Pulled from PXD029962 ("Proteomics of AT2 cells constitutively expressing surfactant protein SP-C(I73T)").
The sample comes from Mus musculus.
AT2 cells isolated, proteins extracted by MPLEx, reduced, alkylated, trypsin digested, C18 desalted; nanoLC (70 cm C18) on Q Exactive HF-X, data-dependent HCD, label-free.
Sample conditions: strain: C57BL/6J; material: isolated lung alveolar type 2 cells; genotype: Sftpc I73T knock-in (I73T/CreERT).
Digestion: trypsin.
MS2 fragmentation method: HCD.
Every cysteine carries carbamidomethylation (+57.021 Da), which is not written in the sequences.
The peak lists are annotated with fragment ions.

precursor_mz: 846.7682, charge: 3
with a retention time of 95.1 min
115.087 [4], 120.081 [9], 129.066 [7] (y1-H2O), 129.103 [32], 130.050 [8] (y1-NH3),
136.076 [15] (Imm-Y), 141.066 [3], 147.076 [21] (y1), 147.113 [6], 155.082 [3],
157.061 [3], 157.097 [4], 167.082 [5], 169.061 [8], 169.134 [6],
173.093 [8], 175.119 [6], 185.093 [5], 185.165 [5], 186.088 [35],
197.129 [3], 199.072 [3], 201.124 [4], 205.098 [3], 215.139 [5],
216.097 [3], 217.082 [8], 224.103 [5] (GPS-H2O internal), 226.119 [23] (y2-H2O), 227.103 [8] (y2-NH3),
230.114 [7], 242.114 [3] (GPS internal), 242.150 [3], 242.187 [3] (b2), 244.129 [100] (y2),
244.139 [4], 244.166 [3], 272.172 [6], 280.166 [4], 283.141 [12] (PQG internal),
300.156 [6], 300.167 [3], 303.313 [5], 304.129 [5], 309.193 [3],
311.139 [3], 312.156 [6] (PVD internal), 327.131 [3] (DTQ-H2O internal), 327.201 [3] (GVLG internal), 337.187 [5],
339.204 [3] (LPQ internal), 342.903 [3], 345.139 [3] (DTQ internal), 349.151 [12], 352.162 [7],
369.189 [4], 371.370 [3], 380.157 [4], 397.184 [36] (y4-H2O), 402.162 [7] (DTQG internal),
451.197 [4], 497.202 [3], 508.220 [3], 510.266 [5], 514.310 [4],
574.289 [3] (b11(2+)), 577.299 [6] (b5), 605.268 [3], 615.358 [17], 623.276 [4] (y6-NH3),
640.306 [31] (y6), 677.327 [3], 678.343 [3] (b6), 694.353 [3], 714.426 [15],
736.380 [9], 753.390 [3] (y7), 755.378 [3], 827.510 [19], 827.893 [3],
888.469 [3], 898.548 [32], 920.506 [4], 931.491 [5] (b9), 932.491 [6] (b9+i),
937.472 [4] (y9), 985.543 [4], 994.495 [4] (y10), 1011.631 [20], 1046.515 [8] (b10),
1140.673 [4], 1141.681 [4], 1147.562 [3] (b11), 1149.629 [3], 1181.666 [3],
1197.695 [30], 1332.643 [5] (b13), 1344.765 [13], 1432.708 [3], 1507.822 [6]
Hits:
* KLGYDTGPVDTQGVLGPSLPQGNPQ [99%]
Mods: none
Chemical formula: C111H176N30O38
Calculated mass: 2537.2762 Da
Intensity explained: 42%
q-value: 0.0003
Measured neutral mass: 2537.283 Da
Residues the ladder does not order: K1-L2, G3-D5, G7-V9, Q12-G13, V14-L15, P17-S18, P20-N23